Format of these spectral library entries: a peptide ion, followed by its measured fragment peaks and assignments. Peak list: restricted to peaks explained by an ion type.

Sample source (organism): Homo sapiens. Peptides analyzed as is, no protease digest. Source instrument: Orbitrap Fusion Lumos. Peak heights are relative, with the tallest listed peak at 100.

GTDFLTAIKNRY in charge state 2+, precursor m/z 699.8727
120.081	2	imm. F
136.076	1	imm. Y
256.092	2	b3-H2O+
274.103	3	b3+
393.176	4	a4+
421.171	3	b4+
452.224	3	y3+
506.260	2	a5+
534.254	2	b5+
580.319	6	y4+
635.301	1	b6+
688.330	2	b7-H2O+
693.403	7	y5+
764.440	11	y6+
848.464	1	y7-NH3+
865.487	29	y7+
978.571	12	y8+
1107.629	1	y9-H2O+
1125.639	10	y9+
1217.661	4	b11+
1240.666	8	y10+
1341.713	1	y11+
1398.734	100	parent+
Est. probability: 0.99

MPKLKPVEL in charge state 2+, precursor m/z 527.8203
132.102	2	y1+
197.128	2	int. PV
201.105	2	a2+
226.155	3	int. PK
229.100	2	b2+
243.134	7	y2-H2O+
261.144	2	y2+
326.171	1	int. PVE
357.195	2	b3+
370.281	1	int. KLK
457.265	5	y4+
467.333	2	int. PKLK
470.279	3	b4+
585.360	4	y5+
598.374	2	b5+
663.455	4	int. PKLKPV
698.445	8	y6+
766.500	1	a7+
794.496	8	b7+
826.539	26	y7+
895.544	2	a8+
905.524	1	b8-H2O+
905.584	4	y8-H2O+
923.534	7	b8+
923.598	57	y8+
1054.631	100	parent+
Est. probability: 0.99

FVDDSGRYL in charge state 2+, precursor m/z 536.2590
120.081	39	imm. F
132.102	1	y1+
136.075	5	imm. Y
219.149	47	a2+
247.144	7	b2+
508.286	2	y4+
595.319	26	y5+
710.345	19	y6+
807.363	2	y7-H2O+
825.372	100	y7+
924.442	16	y8+
Est. probability: 0.99

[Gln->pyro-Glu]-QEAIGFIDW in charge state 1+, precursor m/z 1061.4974
120.081	13	imm. F
157.133	7	int. AI-CO
159.092	2	imm. W
171.113	2	int. IG
185.128	2	int. AI
201.123	2	int. ID-CO
205.097	22	y1+
229.118	6	int. ID
233.164	7	int. FI-CO
241.081	2	b2+
242.149	5	int. AIG
261.159	2	int. FI
284.123	4	a3+
302.113	4	y2-H2O+
312.118	17	b3+
318.180	12	int. IGF
320.123	17	y2+
376.185	4	int. FID
389.217	1	int. AIGF
397.207	80	a4+
407.191	6	b4-H2O+
415.197	1	y3-H2O+
425.202	72	b4+
433.207	8	y3+
454.228	11	a5+
464.213	5	b5-H2O+
482.223	100	b5+
601.298	3	a6+
629.292	2	b6+
Est. probability: 0.99

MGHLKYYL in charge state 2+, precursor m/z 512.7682
110.071	11	imm. H
132.102	16	y1+
136.076	35	imm. Y
195.087	4	int. GH
242.186	4	int. LK
251.150	4	int. HL
295.165	18	y2+
308.120	4	b3-H2O+
326.127	28	b3+
405.249	3	int. LKY
411.216	7	a4+
439.211	15	b4+
567.308	9	b5+
586.324	12	y4+
699.407	19	y5+
702.374	11	a6+
712.359	24	b6-H2O+
730.370	44	b6+
836.466	98	y6+
893.486	33	y7+
1024.525	100	parent+
Est. probability: 0.99